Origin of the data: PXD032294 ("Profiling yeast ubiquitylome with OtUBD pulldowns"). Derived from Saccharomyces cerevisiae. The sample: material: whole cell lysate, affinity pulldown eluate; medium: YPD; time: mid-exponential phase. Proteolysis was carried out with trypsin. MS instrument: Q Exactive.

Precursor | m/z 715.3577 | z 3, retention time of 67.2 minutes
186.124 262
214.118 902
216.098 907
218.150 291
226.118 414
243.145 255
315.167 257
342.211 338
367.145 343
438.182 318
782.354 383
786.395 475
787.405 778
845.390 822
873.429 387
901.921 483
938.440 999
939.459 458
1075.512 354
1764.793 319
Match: KNVIAETGAGQHGVATATAC[Methylthio]AK (high)
Modified residues: methylthio (MMTS) blocking on C20 | Calculated mass: 2143.0514 Da | Precursor mass error: -0.1 ppm | Species: Saccharomyces cerevisiae | Neutral mass: 2143.051 Da
Peaks accounted for:
186.124	int(NV-CO)
214.118	int(NV)
218.150	y2
226.118	b2-NH3
243.145	b2
342.211	b3
367.145	y3
438.182	y4
782.354	y8
845.390	y18^2+
901.921	y19^2+
938.440	y10
1075.512	y11